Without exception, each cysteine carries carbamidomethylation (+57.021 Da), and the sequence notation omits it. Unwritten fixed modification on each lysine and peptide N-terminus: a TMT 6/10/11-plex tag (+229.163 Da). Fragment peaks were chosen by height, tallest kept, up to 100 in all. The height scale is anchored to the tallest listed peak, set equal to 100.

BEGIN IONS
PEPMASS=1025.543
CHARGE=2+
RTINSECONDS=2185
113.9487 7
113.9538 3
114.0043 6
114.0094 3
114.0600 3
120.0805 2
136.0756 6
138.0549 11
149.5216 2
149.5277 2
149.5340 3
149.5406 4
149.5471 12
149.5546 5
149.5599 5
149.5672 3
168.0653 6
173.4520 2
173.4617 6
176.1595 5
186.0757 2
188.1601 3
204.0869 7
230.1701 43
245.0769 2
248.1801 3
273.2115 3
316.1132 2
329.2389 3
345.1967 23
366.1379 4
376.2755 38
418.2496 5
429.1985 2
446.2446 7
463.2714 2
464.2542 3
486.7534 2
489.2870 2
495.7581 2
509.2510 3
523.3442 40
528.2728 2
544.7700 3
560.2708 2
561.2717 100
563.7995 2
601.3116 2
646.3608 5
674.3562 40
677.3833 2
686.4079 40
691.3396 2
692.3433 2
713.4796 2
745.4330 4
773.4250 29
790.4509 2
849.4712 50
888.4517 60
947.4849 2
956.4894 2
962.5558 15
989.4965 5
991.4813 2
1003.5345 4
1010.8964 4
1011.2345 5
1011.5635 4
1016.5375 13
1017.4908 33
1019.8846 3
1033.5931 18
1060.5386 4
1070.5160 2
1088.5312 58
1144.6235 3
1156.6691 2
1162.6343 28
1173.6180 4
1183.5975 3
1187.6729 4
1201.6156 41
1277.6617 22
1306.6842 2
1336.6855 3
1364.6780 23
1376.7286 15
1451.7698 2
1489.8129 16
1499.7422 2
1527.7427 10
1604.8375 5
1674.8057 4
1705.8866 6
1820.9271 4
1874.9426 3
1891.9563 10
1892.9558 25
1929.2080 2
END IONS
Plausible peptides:
#1 DTDIVDEAIYYFK [99%]
Modified residues: only the fixed ones; Molecular formula: C90[13C]8H146N16[15N]2O29; Theoretical neutral mass: 2049.0712 Da; Explained intensity: 78%; Observed mass: 2049.071 Da; Stretches of unproven order: none
Marked peaks:
y1: 376.2755
y2: 523.3442
y3: 686.4079
y4: 849.4712
y5: 962.5558
y6: 1033.5931
y7: 1162.6343
y8: 1277.6617
y9: 1376.7286
y10: 1489.8129
y11: 1604.8375
y12: 1705.8866
b1: 345.1967
b2: 446.2446
b3: 561.2717
b4: 674.3562
b5: 773.4250
b6: 888.4517
b7: 1017.4908
b8: 1088.5312
b9: 1201.6156
b10: 1364.6780
b11: 1527.7427
b12: 1674.8057
y7-H2O: 1144.6235
b8-H2O: 1070.5160
b9-H2O: 1183.5975
a2: 418.2496
a4: 646.3608
a5: 745.4330
a7: 989.4965
a8: 1060.5386
a9: 1173.6180
a10: 1336.6855
a11: 1499.7422
parent-H2O++: 1016.5375
int. DE: 245.0769
int. DEA: 316.1132
int. DEAI: 429.1985
F immonium: 120.0805
Y immonium: 136.0756
intact tag: 230.1701

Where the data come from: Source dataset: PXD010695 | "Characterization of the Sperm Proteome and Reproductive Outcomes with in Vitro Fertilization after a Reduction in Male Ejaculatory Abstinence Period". Sample source (organism): Homo sapiens. Experimental condition: material: sperm from semen; clinical group: normal. Digestion was done with trypsin. Measured on Orbitrap Fusion (HCD).